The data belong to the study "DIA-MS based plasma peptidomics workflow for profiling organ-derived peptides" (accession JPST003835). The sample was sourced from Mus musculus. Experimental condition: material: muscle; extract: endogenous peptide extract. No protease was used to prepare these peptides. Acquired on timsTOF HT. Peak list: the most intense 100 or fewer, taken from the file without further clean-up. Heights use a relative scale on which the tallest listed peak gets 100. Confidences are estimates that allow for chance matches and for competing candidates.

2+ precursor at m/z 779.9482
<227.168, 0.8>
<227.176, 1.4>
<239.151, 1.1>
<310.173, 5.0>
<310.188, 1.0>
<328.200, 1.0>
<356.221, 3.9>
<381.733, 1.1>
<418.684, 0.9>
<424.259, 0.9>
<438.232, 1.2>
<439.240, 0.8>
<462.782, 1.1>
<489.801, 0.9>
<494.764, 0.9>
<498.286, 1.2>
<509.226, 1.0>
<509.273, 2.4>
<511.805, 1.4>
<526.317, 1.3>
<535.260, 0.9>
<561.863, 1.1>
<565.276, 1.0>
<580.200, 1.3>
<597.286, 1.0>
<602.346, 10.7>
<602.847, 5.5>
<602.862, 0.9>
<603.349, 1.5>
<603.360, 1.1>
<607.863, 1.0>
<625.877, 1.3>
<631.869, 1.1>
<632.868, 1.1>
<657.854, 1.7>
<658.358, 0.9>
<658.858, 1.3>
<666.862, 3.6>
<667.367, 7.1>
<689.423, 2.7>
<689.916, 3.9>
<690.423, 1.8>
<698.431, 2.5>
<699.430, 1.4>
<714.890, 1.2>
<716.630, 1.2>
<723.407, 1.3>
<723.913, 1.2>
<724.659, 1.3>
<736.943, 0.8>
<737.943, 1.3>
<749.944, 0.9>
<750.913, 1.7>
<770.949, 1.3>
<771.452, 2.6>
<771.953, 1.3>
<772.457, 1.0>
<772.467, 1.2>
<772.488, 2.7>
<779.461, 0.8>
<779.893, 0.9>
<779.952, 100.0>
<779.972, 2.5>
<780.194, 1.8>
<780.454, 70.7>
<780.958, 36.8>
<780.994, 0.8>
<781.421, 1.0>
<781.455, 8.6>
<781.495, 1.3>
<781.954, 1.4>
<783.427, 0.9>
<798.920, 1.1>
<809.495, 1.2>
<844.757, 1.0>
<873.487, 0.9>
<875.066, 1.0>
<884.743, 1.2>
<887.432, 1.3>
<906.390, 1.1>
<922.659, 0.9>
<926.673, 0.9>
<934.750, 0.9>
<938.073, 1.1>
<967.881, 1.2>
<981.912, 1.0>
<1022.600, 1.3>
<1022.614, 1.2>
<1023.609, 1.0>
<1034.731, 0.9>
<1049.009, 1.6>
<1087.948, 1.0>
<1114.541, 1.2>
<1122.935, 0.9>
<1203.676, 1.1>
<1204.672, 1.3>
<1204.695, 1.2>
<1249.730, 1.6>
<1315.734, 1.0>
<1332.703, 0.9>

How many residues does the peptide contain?
The peptide is 13 residues long.

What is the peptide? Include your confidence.
IIEPSLRQLAQKY, probability 99%

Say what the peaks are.
227.176 = b(2), 310.173 = y(2), 328.200 = internal-AQK, 356.221 = b(3), 438.232 = y(3), 509.273 = y(4), 602.346 = y(10)(2+), 602.847 = y(10)(2+) 13C, 603.349 = y(10)(2+) 13C2, 657.854 = y(11)-H2O(2+), 658.358 = y(11)-H2O(2+) 13C, 658.858 = y(11)-H2O(2+) 13C2, 666.862 = y(11)(2+), 689.423 = b(12)(2+), 714.890 = y(12)-NH3(2+), 723.407 = y(12)(2+), 723.913 = y(12)(2+) 13C, 770.949 = precursor-H2O(2+), 771.452 = precursor-NH3(2+), 771.953 = precursor-NH3(2+) 13C, 772.457 = precursor-NH3(2+) 13C2, 779.952 = precursor(2+), 780.454 = precursor(2+) 13C, 780.958 = precursor(2+) 13C2, 781.455 = precursor(2+) 13C3, 781.495 = a(7), 809.495 = b(7), 1203.676 = y(10), 1204.672 = y(10) 13C, 1249.730 = b(11), 1332.703 = y(11)